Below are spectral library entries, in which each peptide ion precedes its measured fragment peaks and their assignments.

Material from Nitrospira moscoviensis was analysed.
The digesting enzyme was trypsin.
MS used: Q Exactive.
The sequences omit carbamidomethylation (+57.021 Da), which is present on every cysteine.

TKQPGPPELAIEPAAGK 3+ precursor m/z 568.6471
117.588 10
120.080 34
129.102 100 y1-H2O
130.086 18 y1-NH3
136.075 60
141.101 13
143.117 12
147.112 33 y1
150.058 10
155.081 12
157.133 14
159.075 16
169.096 26
170.059 10
171.148 22
175.118 37
185.127 20
186.122 18 y2-H2O
195.112 13
204.134 11 y2
209.044 11
221.094 13
226.117 23
230.149 20 b2
240.133 21 int. PAA
252.630 10
272.160 32
275.171 16 y3
343.197 10 y7 2+
358.207 16 b3
443.259 61 y5
478.229 18 int. PGPPE
480.279 11
676.380 34
685.385 18 y7
730.348 24
756.429 17 y8
863.457 17
1154.463 10
1656.845 11
Chance of being right: 99%

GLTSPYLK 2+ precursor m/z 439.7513
70.066 30 P immonium
72.081 10
72.207 3
72.212 6
74.060 10 T immonium
84.044 8
84.081 17 K-NH3 immonium
86.097 86 L/I immonium
102.055 4
104.053 5
110.071 5
114.091 5
120.080 4
129.102 18 y1-H2O
130.065 4
130.086 9 y1-NH3
136.075 13 Y immonium
143.081 3
143.117 100 a2
147.112 16 y1
161.091 5
171.076 5
171.112 19 b2
175.118 3
183.148 6
211.143 4
233.128 8 int. PY-CO
242.185 3 y2-H2O
260.196 16 y2
261.122 18 int. PY
268.128 3
326.207 9
348.153 4 int. SPY
374.205 7 int. PYL
421.205 3
423.258 4 y3
449.199 4 int. TSPY
520.311 21 y4
607.349 5
708.388 10 y6
Chance of being right: 99%